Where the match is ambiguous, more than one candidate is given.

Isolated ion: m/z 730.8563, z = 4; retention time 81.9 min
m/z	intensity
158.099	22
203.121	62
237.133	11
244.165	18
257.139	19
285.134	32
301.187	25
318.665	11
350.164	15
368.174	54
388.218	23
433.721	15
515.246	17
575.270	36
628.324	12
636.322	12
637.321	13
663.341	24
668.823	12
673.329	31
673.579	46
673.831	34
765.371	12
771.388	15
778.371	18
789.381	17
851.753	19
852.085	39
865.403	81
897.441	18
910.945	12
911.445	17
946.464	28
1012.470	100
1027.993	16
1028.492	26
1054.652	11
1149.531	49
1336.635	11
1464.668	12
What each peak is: 244.165 y2, 301.187 y3, 388.218 y4, 663.341 y6, 778.371 y7, 865.403 y8, 1012.470 y9, 1149.531 y10, 575.270 y10^2, 1464.668 y13, 789.381 y14^2, 910.945 y16^2, 946.464 y17^2, 1027.993 y18^2, 851.753 y22^3, 897.441 y23^3, 673.329 y23^4, 368.174 b3, 515.246 b4, 628.324 b5, 433.721 b7^2, 1336.635 y23-18^2, 350.164 b3-18, 203.121 a2, 237.133 internal VH, 257.139 internal HF-28, 285.134 internal HF, 673.579 y23^4 13C, 673.831 y23^4 13C2, 852.085 y22^3 13C, 911.445 y16^2 13C, 1028.492 y18^2 13C
Sequence: MVHFLTHYADKIESVHFSDQFSGPK (prob. 0.99)
Chemical formula: C134H194N34O38S | Error: -1.8 ppm | Explained intensity: 90% | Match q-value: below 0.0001 | Protein match: PAT complex subunit CCDC47 (CCDC47, Q96A33) | Protein positions: 317-341 | Taxon: Homo sapiens

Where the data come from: The sample was obtained from Homo sapiens. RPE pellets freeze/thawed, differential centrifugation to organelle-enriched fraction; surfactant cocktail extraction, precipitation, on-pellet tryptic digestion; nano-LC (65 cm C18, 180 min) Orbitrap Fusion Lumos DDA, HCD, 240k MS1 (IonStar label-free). Conditions of this sample: material: retinal pigment epithelium, organelle-enriched fraction; clinical group: early AMD (Minnesota Grading System stage 2). Digestion enzyme: trypsin. Source instrument: Orbitrap Fusion Lumos.